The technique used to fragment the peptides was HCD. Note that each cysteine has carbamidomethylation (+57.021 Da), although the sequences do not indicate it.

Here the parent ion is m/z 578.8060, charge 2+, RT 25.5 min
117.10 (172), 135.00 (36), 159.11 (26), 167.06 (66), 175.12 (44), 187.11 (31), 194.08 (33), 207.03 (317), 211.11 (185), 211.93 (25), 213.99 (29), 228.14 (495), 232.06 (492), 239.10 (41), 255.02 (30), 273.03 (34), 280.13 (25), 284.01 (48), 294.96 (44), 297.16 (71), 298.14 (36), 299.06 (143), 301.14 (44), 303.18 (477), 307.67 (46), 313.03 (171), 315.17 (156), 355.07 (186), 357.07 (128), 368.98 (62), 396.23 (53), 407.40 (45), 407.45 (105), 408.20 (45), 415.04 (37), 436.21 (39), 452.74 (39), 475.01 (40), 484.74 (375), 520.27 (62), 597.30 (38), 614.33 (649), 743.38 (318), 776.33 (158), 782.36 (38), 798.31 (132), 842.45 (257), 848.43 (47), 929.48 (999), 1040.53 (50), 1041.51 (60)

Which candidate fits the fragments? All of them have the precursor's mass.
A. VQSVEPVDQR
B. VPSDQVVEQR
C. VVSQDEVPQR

The answer is A, VQSVEPVDQR. Series b and y, matched ions: 9 for A, 2 for B and 4 for C.

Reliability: 99%
Fragment ions:
175.12	y1
303.18	y2
614.33	y5
307.67	y5^2
743.38	y6
842.45	y7
929.48	y8
228.14	b2
315.17	b3
597.30	y5-17
520.27	y9-18^2
211.11	b2-17
297.16	b3-18
298.14	b3-17
396.23	b4-18
159.11	int(SV-28)
187.11	int(SV)